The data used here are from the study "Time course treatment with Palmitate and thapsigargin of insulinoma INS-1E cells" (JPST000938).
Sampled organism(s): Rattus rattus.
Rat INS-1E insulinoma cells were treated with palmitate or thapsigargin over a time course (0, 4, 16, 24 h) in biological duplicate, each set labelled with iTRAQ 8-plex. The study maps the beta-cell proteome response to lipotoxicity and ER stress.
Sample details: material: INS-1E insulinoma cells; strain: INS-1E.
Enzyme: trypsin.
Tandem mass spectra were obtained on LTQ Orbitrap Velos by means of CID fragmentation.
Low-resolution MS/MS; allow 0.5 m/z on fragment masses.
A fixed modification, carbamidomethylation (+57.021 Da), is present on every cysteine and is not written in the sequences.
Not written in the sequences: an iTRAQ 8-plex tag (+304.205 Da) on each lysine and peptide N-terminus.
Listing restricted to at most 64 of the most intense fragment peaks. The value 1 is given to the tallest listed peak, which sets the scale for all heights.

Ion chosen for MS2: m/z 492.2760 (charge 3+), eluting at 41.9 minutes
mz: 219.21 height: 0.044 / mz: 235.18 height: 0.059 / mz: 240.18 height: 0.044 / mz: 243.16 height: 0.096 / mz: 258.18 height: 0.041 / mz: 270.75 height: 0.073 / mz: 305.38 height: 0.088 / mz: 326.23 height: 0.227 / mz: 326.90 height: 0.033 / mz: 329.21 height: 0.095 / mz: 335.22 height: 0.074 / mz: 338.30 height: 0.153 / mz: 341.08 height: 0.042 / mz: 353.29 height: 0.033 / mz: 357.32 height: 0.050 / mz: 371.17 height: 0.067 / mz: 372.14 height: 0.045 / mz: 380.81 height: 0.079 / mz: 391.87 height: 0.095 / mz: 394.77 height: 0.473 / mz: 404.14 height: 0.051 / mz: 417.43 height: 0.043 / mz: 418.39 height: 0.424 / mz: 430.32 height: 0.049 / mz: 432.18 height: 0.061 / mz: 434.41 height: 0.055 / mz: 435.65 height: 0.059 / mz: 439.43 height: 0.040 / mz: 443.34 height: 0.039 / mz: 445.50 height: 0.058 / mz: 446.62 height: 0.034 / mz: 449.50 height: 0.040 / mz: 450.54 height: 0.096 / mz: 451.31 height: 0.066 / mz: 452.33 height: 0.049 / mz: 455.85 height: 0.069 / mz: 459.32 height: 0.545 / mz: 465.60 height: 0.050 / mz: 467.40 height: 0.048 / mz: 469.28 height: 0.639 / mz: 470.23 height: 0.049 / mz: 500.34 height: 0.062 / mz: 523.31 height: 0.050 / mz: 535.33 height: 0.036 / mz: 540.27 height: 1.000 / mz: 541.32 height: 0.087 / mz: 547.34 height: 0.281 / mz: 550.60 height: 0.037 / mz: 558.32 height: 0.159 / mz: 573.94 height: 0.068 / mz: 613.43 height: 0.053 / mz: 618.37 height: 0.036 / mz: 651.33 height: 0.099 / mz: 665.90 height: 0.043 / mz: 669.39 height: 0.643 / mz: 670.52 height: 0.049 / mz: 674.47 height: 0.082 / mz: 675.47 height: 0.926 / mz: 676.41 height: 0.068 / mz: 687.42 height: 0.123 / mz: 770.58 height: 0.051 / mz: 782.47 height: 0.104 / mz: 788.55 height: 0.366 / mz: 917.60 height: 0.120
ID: IEQIEAGTPGR
Match probability: 0.99
PTMs: only the fixed ones | Monoisotopic mass: 1473.8094 Da | Precursor mass error: -2.2 ppm | Bond coverage: 8 of 10 | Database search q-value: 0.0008 | Residues whose order the peaks leave open: A6-G7, P9-G10
Fragment annotation:
| m/z | ion |
|---|---|
| 329.21 | y3+ |
| 430.32 | y4+ |
| 558.32 | y6+ |
| 687.42 | y7+ |
| 418.39 | b1+ |
| 547.34 | b2+ |
| 675.47 | b3+ |
| 338.30 | b3++ |
| 788.55 | b4+ |
| 394.77 | b4++ |
| 917.60 | b5+ |
| 459.32 | b5++ |
| 523.31 | b7++ |
| 573.94 | b8++ |
| 651.33 | b10++ |
| 782.47 | y8-H2O+ |
| 391.87 | y8-H2O++ |
| 770.58 | b4-H2O+ |
| 450.54 | b5-H2O++ |
| 676.41 | b3+ isotope |